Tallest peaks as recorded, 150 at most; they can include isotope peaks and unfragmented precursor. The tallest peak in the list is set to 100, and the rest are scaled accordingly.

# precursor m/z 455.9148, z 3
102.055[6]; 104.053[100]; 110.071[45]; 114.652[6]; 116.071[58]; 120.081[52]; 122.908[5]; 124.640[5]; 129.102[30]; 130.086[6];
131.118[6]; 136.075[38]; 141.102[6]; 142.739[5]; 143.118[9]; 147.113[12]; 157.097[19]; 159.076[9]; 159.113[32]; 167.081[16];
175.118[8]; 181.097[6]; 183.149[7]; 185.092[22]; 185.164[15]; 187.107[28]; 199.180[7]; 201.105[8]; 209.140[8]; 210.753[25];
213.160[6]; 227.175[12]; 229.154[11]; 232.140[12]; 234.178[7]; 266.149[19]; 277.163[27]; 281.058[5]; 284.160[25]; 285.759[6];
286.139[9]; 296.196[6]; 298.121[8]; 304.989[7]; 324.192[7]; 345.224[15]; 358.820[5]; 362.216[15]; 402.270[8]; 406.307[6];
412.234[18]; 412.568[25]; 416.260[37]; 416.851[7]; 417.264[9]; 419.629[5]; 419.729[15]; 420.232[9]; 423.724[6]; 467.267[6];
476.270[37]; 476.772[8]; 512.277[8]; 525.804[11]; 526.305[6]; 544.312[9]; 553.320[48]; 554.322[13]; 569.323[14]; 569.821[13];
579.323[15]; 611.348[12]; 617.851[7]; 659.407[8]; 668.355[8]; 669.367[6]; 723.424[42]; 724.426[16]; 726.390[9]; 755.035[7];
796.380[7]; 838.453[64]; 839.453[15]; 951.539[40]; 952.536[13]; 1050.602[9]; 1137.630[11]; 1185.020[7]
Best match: MPSVIDGIHALGR
Confidence: 99%
Modifications: none
Formula: C59H100N18O17S
Theoretical neutral mass: 1364.7235 Da
Share of listed intensity explained: 65%
Bond coverage: 11 of 12
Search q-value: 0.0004
Precursor neutral mass: 1364.723 Da
Peptide ends: one end was not made by the enzyme
Order not fixed by the main ion series: G7-I8
Peak annotations: y1 (175.12); y2 (232.14); y3 (345.22); y4 (416.26); y5 (553.32); y5(2+) (277.16); y7 (723.42); y7(2+) (362.22); y8 (838.45); y8(2+) (419.73); y9 (951.54); y9(2+) (476.27); y10 (1050.60); y10(2+) (525.80); y11 (1137.63); y11(2+) (569.32); y12(2+) (617.85); y12(3+) (412.23); y9-H2O(2+) (467.27); b3-H2O (298.12); a2 (201.11); int. PS-CO (157.10); int. SV-CO (159.11); int. PS-H2O (167.08); int. PS (185.09); int. VI-CO (185.16); int. SV (187.11); int. VI (213.16); int. PSV-H2O (266.15); int. PSV (284.16); int. IDG (286.14); imm. M (104.05); imm. H (110.07); y12(3+)+i (412.57); y4+i (417.26); y8(2+)+i (420.23); y9(2+)+i (476.77); y10(2+)+i (526.31); y5+i (554.32); y11(2+)+i (569.82); y7+i (724.43); y8+i (839.45); y9+i (952.54)

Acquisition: The sample analysed here came from Actinia fragacea. Conditions of this sample: extract: SDT buffer protein extract, trypsin digest. Proteins were digested with trypsin. Instrument: Q Exactive HF.